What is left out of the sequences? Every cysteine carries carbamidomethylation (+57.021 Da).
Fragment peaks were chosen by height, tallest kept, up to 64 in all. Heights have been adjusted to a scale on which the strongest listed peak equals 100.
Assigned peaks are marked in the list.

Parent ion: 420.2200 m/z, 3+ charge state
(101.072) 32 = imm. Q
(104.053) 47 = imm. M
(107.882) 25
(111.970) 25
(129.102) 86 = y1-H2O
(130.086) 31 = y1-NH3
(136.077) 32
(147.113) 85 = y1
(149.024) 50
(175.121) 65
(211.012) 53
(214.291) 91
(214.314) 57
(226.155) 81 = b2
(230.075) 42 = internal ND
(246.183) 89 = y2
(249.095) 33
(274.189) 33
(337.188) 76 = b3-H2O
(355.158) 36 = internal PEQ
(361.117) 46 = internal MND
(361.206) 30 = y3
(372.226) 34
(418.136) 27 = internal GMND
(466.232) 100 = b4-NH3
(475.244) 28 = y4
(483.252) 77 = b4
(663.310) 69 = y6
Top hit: KPEQLGMNDVK
Certainty: confident
Formula: C53H91N15O18S; Monoisotopic mass: 1257.6387 Da; Mass error: -0.4 ppm; Share of listed intensity explained: 66%; Organism: Mycobacterium tuberculosis; Measured neutral mass: 1257.638 Da; Residues the ladder does not order: K1-P2, E3-Q4, G6-M7

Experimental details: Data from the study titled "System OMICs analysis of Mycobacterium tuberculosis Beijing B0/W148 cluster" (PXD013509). The sample was sourced from Mycobacterium tuberculosis. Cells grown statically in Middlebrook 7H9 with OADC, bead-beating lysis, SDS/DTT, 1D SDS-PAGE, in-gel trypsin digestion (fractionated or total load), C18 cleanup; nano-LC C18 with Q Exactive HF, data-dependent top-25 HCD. Sample details: material: cells; medium: Middlebrook 7H9 with OADC; extract: whole-cell lysate, in-gel trypsin digest. Digestion enzyme: trypsin.